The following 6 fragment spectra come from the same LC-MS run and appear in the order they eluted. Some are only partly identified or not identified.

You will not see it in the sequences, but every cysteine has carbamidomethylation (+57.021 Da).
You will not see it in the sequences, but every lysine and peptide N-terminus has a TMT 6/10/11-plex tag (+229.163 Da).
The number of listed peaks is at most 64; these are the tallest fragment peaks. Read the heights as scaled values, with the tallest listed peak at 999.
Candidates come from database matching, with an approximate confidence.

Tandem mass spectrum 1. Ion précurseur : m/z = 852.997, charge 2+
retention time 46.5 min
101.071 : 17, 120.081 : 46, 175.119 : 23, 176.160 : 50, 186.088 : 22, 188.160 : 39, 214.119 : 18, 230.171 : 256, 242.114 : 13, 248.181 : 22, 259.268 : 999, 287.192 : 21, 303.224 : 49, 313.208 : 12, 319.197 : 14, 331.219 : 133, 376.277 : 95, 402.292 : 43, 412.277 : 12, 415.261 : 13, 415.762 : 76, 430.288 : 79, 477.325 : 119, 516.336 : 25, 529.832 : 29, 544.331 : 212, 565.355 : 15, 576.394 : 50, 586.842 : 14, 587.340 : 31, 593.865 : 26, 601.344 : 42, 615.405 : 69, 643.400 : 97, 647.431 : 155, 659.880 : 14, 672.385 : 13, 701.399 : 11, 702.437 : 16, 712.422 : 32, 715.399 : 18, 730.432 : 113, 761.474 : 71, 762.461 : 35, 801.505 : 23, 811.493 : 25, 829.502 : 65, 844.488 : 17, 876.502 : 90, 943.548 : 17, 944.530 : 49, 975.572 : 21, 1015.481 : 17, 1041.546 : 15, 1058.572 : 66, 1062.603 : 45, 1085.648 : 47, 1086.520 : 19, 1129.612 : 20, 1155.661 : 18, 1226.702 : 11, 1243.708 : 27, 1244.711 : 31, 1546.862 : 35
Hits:
1. TVNVSVNN(+0.98)AVTK (55%)
2. TVNVSVN(+0.98)NAVTK (40%)
Ions assigned (best match):
101.071 : 17 <n/a>, 120.081 : 46 <n/a>, 175.119 : 23 <n/a>, 176.160 : 50 <n/a>, 186.088 : 22 <n/a>, 188.160 : 39 <n/a>, 214.119 : 18 <internal-VN>, 230.171 : 256 <whole tag>, 242.114 : 13 <n/a>, 248.181 : 22 <n/a>, 259.268 : 999 <n/a>, 287.192 : 21 <n/a>, 303.224 : 49 <a1>, 313.208 : 12 <n/a>, 319.197 : 14 <n/a>, 331.219 : 133 <b1>, 376.277 : 95 <y1>, 402.292 : 43 <a2>, 412.277 : 12 <b2-H2O>, 415.261 : 13 <n/a>, 415.762 : 76 <n/a>, 430.288 : 79 <b2>, 477.325 : 119 <y2>, 516.336 : 25 <a3>, 529.832 : 29 <n/a>, 544.331 : 212 <b3>, 565.355 : 15 <n/a>, 576.394 : 50 <y3>, 586.842 : 14 <n/a>, 587.340 : 31 <n/a>, 593.865 : 26 <n/a>, 601.344 : 42 <n/a>, 615.405 : 69 <a4>, 643.400 : 97 <b4>, 647.431 : 155 <y4>, 659.880 : 14 <n/a>, 672.385 : 13 <n/a>, 701.399 : 11 <n/a>, 702.437 : 16 <a5>, 712.422 : 32 <b5-H2O>, 715.399 : 18 <n/a>, 730.432 : 113 <b5>, 761.474 : 71 <n/a>, 762.461 : 35 <y5>, 801.505 : 23 <a6>, 811.493 : 25 <b6-H2O>, 829.502 : 65 <b6>, 844.488 : 17 <precursor-NH3^2+>, 876.502 : 90 <y6>, 943.548 : 17 <b7>, 944.530 : 49 <n/a>, 975.572 : 21 <y7>, 1015.481 : 17 <n/a>, 1041.546 : 15 <b8-NH3>, 1058.572 : 66 <b8>, 1062.603 : 45 <y8>, 1085.648 : 47 <n/a>, 1086.520 : 19 <n/a>, 1129.612 : 20 <b9>, 1155.661 : 18 <n/a>, 1226.702 : 11 <n/a>, 1243.708 : 27 <n/a>, 1244.711 : 31 <n/a>, 1546.862 : 35 <n/a>

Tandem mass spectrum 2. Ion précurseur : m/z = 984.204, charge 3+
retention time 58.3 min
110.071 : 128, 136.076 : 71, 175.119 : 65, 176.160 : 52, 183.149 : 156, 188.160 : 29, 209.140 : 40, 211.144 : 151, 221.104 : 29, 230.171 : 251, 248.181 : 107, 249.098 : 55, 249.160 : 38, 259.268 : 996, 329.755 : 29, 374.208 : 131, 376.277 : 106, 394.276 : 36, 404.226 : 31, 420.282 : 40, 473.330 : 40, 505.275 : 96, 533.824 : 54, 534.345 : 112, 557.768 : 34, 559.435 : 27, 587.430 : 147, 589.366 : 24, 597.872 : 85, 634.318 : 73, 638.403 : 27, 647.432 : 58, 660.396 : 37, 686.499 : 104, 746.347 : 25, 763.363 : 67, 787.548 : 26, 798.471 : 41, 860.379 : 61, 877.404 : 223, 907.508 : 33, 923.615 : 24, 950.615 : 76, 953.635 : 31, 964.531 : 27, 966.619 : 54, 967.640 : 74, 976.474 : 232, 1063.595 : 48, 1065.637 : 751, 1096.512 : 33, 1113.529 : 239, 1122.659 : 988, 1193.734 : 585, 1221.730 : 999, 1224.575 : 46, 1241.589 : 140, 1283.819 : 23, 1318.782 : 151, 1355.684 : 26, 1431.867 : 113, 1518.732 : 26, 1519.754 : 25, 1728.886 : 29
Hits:
1. KVTYN(+0.98)GVPIYIQHVNEETGTAR via the M+2 peak (90%)
Elemental formula: C126[13C]8H212N32[15N]2O40
Bond coverage: 18 of 21
Ions assigned:
110.071 : 128 <immonium H>, 136.076 : 71 <immonium Y>, 175.119 : 65 <y1>, 176.160 : 52 <n/a>, 183.149 : 156 <internal-PI-CO>, 188.160 : 29 <n/a>, 209.140 : 40 <n/a>, 211.144 : 151 <internal-PI>, 221.104 : 29 <n/a>, 230.171 : 251 <whole tag>, 248.181 : 107 <n/a>, 249.098 : 55 <n/a>, 249.160 : 38 <n/a>, 259.268 : 996 <n/a>, 329.755 : 29 <n/a>, 374.208 : 131 <internal-PIY>, 376.277 : 106 <n/a>, 394.276 : 36 <b3^2+>, 404.226 : 31 <y4>, 420.282 : 40 <n/a>, 473.330 : 40 <n/a>, 505.275 : 96 <y5>, 533.824 : 54 <n/a>, 534.345 : 112 <n/a>, 557.768 : 34 <n/a>, 559.435 : 27 <a1>, 587.430 : 147 <b1>, 589.366 : 24 <n/a>, 597.872 : 85 <n/a>, 634.318 : 73 <y6>, 638.403 : 27 <n/a>, 647.432 : 58 <n/a>, 660.396 : 37 <n/a>, 686.499 : 104 <b2>, 746.347 : 25 <n/a>, 763.363 : 67 <y7>, 787.548 : 26 <b3>, 798.471 : 41 <n/a>, 860.379 : 61 <y8-NH3>, 877.404 : 223 <y8>, 907.508 : 33 <n/a>, 923.615 : 24 <n/a>, 950.615 : 76 <b4>, 953.635 : 31 <n/a>, 964.531 : 27 <n/a>, 966.619 : 54 <n/a>, 967.640 : 74 <n/a>, 976.474 : 232 <y9>, 1063.595 : 48 <n/a>, 1065.637 : 751 <b5>, 1096.512 : 33 <y10-NH3>, 1113.529 : 239 <y10>, 1122.659 : 988 <b6>, 1193.734 : 585 <a7>, 1221.730 : 999 <b7>, 1224.575 : 46 <y11-NH3>, 1241.589 : 140 <y11>, 1283.819 : 23 <n/a>, 1318.782 : 151 <b8>, 1355.684 : 26 <n/a>, 1431.867 : 113 <b9>, 1518.732 : 26 <n/a>, 1519.754 : 25 <n/a>, 1728.886 : 29 <n/a>

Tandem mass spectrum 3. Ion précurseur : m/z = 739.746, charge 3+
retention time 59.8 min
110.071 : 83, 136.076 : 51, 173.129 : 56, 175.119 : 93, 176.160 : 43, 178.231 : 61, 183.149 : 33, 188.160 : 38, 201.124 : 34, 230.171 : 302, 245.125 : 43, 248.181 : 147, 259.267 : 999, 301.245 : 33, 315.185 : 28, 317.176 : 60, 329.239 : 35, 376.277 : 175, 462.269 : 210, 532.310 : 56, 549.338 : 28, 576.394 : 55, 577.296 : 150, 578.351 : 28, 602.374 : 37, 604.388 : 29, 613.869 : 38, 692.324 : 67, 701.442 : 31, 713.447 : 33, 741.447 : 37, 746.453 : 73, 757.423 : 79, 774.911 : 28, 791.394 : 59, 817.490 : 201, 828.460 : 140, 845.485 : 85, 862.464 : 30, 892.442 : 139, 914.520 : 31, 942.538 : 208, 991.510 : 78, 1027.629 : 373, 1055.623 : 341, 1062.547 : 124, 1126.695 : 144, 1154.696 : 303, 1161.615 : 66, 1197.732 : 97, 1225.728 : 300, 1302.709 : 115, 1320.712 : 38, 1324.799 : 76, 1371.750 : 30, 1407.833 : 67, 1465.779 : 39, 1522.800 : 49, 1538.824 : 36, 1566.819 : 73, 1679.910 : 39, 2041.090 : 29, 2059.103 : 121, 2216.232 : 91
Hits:
1. YRPQAPIVAVTVN(+0.98)DSISR via the M+1 peak (90%)
Elemental formula: C95[13C]4H163N26[15N]O30
Bond coverage: 12 of 17
Ions assigned:
110.071 : 83 <n/a>, 136.076 : 51 <immonium Y>, 173.129 : 56 <internal-VT-CO>, 175.119 : 93 <y1>, 176.160 : 43 <n/a>, 178.231 : 61 <n/a>, 183.149 : 33 <n/a>, 188.160 : 38 <n/a>, 201.124 : 34 <internal-VT>, 230.171 : 302 <whole tag>, 245.125 : 43 <y2-NH3>, 248.181 : 147 <n/a>, 259.267 : 999 <n/a>, 301.245 : 33 <n/a>, 315.185 : 28 <b3-NH3^2+>, 317.176 : 60 <n/a>, 329.239 : 35 <n/a>, 376.277 : 175 <n/a>, 462.269 : 210 <y4>, 532.310 : 56 <b2-NH3>, 549.338 : 28 <b2>, 576.394 : 55 <n/a>, 577.296 : 150 <y5>, 578.351 : 28 <n/a>, 602.374 : 37 <n/a>, 604.388 : 29 <n/a>, 613.869 : 38 <n/a>, 692.324 : 67 <y6>, 701.442 : 31 <n/a>, 713.447 : 33 <n/a>, 741.447 : 37 <n/a>, 746.453 : 73 <n/a>, 757.423 : 79 <b4-NH3>, 774.911 : 28 <n/a>, 791.394 : 59 <y7>, 817.490 : 201 <a5>, 828.460 : 140 <b5-NH3>, 845.485 : 85 <b5>, 862.464 : 30 <n/a>, 892.442 : 139 <y8>, 914.520 : 31 <n/a>, 942.538 : 208 <b6>, 991.510 : 78 <y9>, 1027.629 : 373 <a7>, 1055.623 : 341 <b7>, 1062.547 : 124 <y10>, 1126.695 : 144 <a8>, 1154.696 : 303 <b8>, 1161.615 : 66 <y11>, 1197.732 : 97 <a9>, 1225.728 : 300 <b9>, 1302.709 : 115 <n/a>, 1320.712 : 38 <n/a>, 1324.799 : 76 <b10>, 1371.750 : 30 <y13>, 1407.833 : 67 <b11-H2O>, 1465.779 : 39 <n/a>, 1522.800 : 49 <n/a>, 1538.824 : 36 <n/a>, 1566.819 : 73 <n/a>, 1679.910 : 39 <n/a>, 2041.090 : 29 <n/a>, 2059.103 : 121 <n/a>, 2216.232 : 91 <precursor>

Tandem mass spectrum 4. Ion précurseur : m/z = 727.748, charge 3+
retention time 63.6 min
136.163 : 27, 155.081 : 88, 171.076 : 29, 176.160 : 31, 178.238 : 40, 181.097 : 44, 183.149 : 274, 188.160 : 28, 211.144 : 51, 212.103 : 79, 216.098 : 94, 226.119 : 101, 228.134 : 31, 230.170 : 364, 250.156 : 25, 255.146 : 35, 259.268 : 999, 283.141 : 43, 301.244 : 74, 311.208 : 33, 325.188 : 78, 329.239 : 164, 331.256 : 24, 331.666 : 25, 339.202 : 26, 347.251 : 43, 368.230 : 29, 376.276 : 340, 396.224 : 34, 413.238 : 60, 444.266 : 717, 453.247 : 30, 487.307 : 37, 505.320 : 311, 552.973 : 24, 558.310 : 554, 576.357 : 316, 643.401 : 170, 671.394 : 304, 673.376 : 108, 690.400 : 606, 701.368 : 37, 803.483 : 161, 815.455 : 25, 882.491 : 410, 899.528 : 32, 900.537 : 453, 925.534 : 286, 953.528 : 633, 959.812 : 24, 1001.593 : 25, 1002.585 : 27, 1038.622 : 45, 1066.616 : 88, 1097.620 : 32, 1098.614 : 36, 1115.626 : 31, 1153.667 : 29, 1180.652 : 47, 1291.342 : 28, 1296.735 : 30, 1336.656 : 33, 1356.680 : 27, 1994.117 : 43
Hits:
1. VN(+0.98)NIGPGAINTPINAEK (95%)
Elemental formula: C90[13C]8H163N23[15N]2O30
Bond coverage: 14 of 16
Ions assigned:
136.163 : 27 <n/a>, 155.081 : 88 <internal-GP>, 171.076 : 29 <n/a>, 176.160 : 31 <n/a>, 178.238 : 40 <n/a>, 181.097 : 44 <n/a>, 183.149 : 274 <internal-PI-CO>, 188.160 : 28 <n/a>, 211.144 : 51 <internal-PI>, 212.103 : 79 <internal-GPG>, 216.098 : 94 <internal-NT>, 226.119 : 101 <internal-PGA>, 228.134 : 31 <internal-NI>, 230.170 : 364 <whole tag>, 250.156 : 25 <n/a>, 255.146 : 35 <n/a>, 259.268 : 999 <n/a>, 283.141 : 43 <internal-GPGA>, 301.244 : 74 <a1>, 311.208 : 33 <n/a>, 325.188 : 78 <internal-PIN>, 329.239 : 164 <b1>, 331.256 : 24 <n/a>, 331.666 : 25 <n/a>, 339.202 : 26 <internal-PGAI>, 347.251 : 43 <n/a>, 368.230 : 29 <n/a>, 376.276 : 340 <y1>, 396.224 : 34 <internal-PINA>, 413.238 : 60 <n/a>, 444.266 : 717 <b2>, 453.247 : 30 <internal-PGAIN>, 487.307 : 37 <y2-H2O>, 505.320 : 311 <y2>, 552.973 : 24 <n/a>, 558.310 : 554 <b3>, 576.357 : 316 <y3>, 643.401 : 170 <a4>, 671.394 : 304 <b4>, 673.376 : 108 <y4-NH3>, 690.400 : 606 <y4>, 701.368 : 37 <n/a>, 803.483 : 161 <y5>, 815.455 : 25 <n/a>, 882.491 : 410 <b7>, 899.528 : 32 <n/a>, 900.537 : 453 <y6>, 925.534 : 286 <a8>, 953.528 : 633 <b8>, 959.812 : 24 <n/a>, 1001.593 : 25 <y7>, 1002.585 : 27 <n/a>, 1038.622 : 45 <a9>, 1066.616 : 88 <b9>, 1097.620 : 32 <y8-H2O>, 1098.614 : 36 <y8-H2O isotope>, 1115.626 : 31 <y8>, 1153.667 : 29 <n/a>, 1180.652 : 47 <b10>, 1291.342 : 28 <n/a>, 1296.735 : 30 <n/a>, 1336.656 : 33 <n/a>, 1356.680 : 27 <n/a>, 1994.117 : 43 <n/a>

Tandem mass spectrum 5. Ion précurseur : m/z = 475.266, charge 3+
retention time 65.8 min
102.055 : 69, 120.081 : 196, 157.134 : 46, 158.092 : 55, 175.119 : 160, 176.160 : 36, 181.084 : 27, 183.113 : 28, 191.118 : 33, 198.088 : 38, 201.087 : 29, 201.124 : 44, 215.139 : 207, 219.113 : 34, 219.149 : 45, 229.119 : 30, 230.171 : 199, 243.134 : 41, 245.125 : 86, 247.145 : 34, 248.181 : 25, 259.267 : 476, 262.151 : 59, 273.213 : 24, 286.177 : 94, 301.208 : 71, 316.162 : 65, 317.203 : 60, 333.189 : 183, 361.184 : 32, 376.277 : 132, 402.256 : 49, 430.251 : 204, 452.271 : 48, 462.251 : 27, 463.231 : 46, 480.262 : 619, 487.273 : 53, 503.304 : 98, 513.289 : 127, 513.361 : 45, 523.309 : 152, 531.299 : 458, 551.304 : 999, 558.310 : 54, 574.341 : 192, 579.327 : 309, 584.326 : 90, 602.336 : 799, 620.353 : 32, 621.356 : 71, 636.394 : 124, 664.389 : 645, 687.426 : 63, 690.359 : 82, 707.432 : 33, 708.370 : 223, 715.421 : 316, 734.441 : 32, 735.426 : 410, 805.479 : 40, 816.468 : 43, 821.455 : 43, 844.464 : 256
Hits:
1. AETALEVFASR via the M+1 peak (99%)
Elemental formula: C60[13C]4H104N15[15N]O20
Bond coverage: 10 of 10
Ions assigned:
102.055 : 69 <immonium E>, 120.081 : 196 <immonium F>, 157.134 : 46 <n/a>, 158.092 : 55 <y1-NH3>, 175.119 : 160 <y1>, 176.160 : 36 <n/a>, 181.084 : 27 <n/a>, 183.113 : 28 <n/a>, 191.118 : 33 <internal-FA-CO>, 198.088 : 38 <n/a>, 201.087 : 29 <n/a>, 201.124 : 44 <internal-EV-CO>, 215.139 : 207 <internal-LE-CO>, 219.113 : 34 <internal-FA>, 219.149 : 45 <internal-VF-CO>, 229.119 : 30 <internal-EV>, 230.171 : 199 <whole tag>, 243.134 : 41 <internal-LE>, 245.125 : 86 <y2-NH3>, 247.145 : 34 <internal-VF>, 248.181 : 25 <n/a>, 259.267 : 476 <n/a>, 262.151 : 59 <y2>, 273.213 : 24 <a1>, 286.177 : 94 <internal-TAL>, 301.208 : 71 <b1>, 316.162 : 65 <y3-NH3>, 317.203 : 60 <n/a>, 333.189 : 183 <y3>, 361.184 : 32 <n/a>, 376.277 : 132 <n/a>, 402.256 : 49 <a2>, 430.251 : 204 <b2>, 452.271 : 48 <n/a>, 462.251 : 27 <y4-H2O>, 463.231 : 46 <y4-NH3>, 480.262 : 619 <y4>, 487.273 : 53 <n/a>, 503.304 : 98 <a3>, 513.289 : 127 <b3-H2O>, 513.361 : 45 <n/a>, 523.309 : 152 <n/a>, 531.299 : 458 <b3>, 551.304 : 999 <n/a>, 558.310 : 54 <n/a>, 574.341 : 192 <a4>, 579.327 : 309 <y5>, 584.326 : 90 <b4-H2O>, 602.336 : 799 <b4>, 620.353 : 32 <n/a>, 621.356 : 71 <n/a>, 636.394 : 124 <n/a>, 664.389 : 645 <n/a>, 687.426 : 63 <a5>, 690.359 : 82 <y6-H2O>, 707.432 : 33 <n/a>, 708.370 : 223 <y6>, 715.421 : 316 <b5>, 734.441 : 32 <n/a>, 735.426 : 410 <n/a>, 805.479 : 40 <n/a>, 816.468 : 43 <a6>, 821.455 : 43 <y7>, 844.464 : 256 <b6>

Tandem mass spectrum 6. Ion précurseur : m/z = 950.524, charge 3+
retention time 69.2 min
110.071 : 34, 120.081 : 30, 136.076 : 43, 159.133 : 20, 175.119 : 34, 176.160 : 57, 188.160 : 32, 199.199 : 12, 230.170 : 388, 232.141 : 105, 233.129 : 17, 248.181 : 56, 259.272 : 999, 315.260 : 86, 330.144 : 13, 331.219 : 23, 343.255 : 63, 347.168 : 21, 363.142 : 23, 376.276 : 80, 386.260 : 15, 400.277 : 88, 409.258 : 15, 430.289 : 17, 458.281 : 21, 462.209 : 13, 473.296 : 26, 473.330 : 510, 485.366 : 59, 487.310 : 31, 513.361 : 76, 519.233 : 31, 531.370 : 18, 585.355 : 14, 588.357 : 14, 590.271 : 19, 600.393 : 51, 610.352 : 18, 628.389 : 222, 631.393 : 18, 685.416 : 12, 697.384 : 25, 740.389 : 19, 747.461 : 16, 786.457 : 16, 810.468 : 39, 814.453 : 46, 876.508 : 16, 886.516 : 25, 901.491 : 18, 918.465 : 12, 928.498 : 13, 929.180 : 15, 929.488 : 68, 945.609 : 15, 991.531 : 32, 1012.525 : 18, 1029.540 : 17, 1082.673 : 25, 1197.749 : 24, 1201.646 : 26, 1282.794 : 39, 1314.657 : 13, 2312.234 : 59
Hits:
1. LGIN(+0.98)GENM(+15.99)VYLDLSHKDPK via the M+2 peak (90%)
Elemental formula: C118[13C]12H210N27[15N]3O38S
Bond coverage: 14 of 18
Ions assigned:
110.071 : 34 <immonium H>, 120.081 : 30 <n/a>, 136.076 : 43 <immonium Y>, 159.133 : 20 <n/a>, 175.119 : 34 <n/a>, 176.160 : 57 <n/a>, 188.160 : 32 <n/a>, 199.199 : 12 <n/a>, 230.170 : 388 <whole tag>, 232.141 : 105 <n/a>, 233.129 : 17 <n/a>, 248.181 : 56 <n/a>, 259.272 : 999 <n/a>, 315.260 : 86 <a1>, 330.144 : 13 <n/a>, 331.219 : 23 <n/a>, 343.255 : 63 <b1>, 347.168 : 21 <n/a>, 363.142 : 23 <n/a>, 376.276 : 80 <y1>, 386.260 : 15 <n/a>, 400.277 : 88 <b2>, 409.258 : 15 <n/a>, 430.289 : 17 <n/a>, 458.281 : 21 <n/a>, 462.209 : 13 <n/a>, 473.296 : 26 <n/a>, 473.330 : 510 <y2>, 485.366 : 59 <a3>, 487.310 : 31 <n/a>, 513.361 : 76 <b3>, 519.233 : 31 <n/a>, 531.370 : 18 <n/a>, 585.355 : 14 <y6^2+>, 588.357 : 14 <y3>, 590.271 : 19 <n/a>, 600.393 : 51 <a4>, 610.352 : 18 <internal-HKD>, 628.389 : 222 <b4>, 631.393 : 18 <n/a>, 685.416 : 12 <b5>, 697.384 : 25 <internal-SHKD>, 740.389 : 19 <n/a>, 747.461 : 16 <n/a>, 786.457 : 16 <a6>, 810.468 : 39 <n/a>, 814.453 : 46 <b6>, 876.508 : 16 <n/a>, 886.516 : 25 <n/a>, 901.491 : 18 <n/a>, 918.465 : 12 <n/a>, 928.498 : 13 <b7>, 929.180 : 15 <n/a>, 929.488 : 68 <n/a>, 945.609 : 15 <y4>, 991.531 : 32 <n/a>, 1012.525 : 18 <n/a>, 1029.540 : 17 <n/a>, 1082.673 : 25 <y5>, 1197.749 : 24 <n/a>, 1201.646 : 26 <n/a>, 1282.794 : 39 <y7>, 1314.657 : 13 <n/a>, 2312.234 : 59 <n/a>

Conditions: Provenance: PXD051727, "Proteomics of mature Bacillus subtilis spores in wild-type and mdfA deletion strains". Material from Bacillus subtilis PY79 was analysed. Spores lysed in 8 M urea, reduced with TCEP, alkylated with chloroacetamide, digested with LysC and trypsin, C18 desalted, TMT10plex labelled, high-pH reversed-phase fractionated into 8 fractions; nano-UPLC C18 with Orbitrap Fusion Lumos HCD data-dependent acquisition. Experimental condition: strain: PY79; material: mature spores; extract: high pH reversed-phase peptide fraction; fraction: 4. The proteins underwent trypsin digestion.